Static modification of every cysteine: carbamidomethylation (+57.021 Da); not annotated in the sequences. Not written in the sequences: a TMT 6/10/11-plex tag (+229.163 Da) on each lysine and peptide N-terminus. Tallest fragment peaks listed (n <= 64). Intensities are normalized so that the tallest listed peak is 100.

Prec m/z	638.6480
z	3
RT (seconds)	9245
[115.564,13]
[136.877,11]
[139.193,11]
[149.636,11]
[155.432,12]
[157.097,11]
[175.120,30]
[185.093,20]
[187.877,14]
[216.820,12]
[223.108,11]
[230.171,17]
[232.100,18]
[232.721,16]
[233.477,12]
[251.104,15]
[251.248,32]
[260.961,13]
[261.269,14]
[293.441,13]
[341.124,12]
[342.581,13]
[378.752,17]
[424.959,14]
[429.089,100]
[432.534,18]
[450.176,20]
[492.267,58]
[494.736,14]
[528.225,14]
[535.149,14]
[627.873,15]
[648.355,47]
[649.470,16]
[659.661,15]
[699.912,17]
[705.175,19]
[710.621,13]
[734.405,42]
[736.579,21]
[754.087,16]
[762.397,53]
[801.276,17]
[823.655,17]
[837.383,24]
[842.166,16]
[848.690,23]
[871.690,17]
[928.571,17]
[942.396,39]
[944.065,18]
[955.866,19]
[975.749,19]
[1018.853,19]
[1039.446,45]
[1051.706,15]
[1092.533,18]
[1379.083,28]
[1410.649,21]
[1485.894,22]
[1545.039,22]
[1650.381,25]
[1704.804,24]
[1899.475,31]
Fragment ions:
175.120 y1
230.171 tag ion
450.176 y3
492.267 b2
648.355 b4
734.405 a5
762.397 b5
942.396 y7
1039.446 y8
Top hit: FDVGNLPSYLECDR
How sure: 99%
Theoretical neutral mass: 1912.9192 Da
Matched intensity: 26%
Cleavages seen: 7 of 13
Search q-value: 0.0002
Protein match: Zgc:136439 (A0A3Q2E7J9)
Organism: Cyprinodon variegatus
Measured neutral mass: 1912.922 Da
Stretches of unproven order: F1-D2, V3-G4, S8-E11, C12-D13

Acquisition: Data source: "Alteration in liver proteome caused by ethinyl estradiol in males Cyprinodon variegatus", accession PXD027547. The sample was taken from Cyprinodon variegatus. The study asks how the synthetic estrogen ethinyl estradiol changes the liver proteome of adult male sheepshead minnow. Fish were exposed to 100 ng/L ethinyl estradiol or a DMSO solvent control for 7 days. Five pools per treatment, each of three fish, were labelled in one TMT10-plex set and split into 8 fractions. The sample: run type: fraction series; material: liver; sex: male; TMT mix: 5 ethinyl estradiol 100 ng/L pools and 5 solvent control (DMSO) pools; time: 7 days exposure. Digestion was done with trypsin. The peptides were measured on LTQ Orbitrap Elite.